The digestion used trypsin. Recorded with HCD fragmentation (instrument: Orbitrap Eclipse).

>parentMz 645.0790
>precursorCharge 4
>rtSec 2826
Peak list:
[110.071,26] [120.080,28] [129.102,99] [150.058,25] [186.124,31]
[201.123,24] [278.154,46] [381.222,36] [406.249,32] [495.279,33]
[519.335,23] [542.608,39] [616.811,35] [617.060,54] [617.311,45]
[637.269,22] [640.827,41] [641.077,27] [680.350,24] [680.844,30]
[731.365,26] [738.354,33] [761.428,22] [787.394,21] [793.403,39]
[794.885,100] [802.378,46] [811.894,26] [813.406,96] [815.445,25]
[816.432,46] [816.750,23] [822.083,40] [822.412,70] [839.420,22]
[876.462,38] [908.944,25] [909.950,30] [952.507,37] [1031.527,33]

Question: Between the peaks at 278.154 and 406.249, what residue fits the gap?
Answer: The spacing comes out at 128.095. That corresponds to lysine (K), residue mass 128.095.

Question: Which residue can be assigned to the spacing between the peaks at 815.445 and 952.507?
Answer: Observed 137.062, residue mass 137.059, matched to histidine (H).

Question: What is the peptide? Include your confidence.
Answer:
1. ISGKMALNHPYFNDLDNQIKKM: high, 99%

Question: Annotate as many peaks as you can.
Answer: 150.058 [y1], 278.154 [y2], 406.249 [y3], 519.335 [y4], 761.428 [y6], 381.222 [y6 2+], 876.462 [y7], 495.279 [y8 2+], 813.406 [y13 2+], 542.608 [y13 3+], 731.365 [y18 3+], 822.083 [y21 3+], 616.811 [y21 4+], 201.123 [b2], 815.445 [b8], 952.507 [b9], 680.350 [b12 2+], 794.885 [b14 2+], 908.944 [b16 2+], 640.827 [precursor-NH3 4+], 186.124 [internal GK], 110.071 [immonium H], 120.080 [immonium F], 617.060 [y21 4+ iso1], 617.311 [y21 4+ iso2], 641.077 [precursor-NH3 4+ iso1], 822.412 [y21 3+ iso1]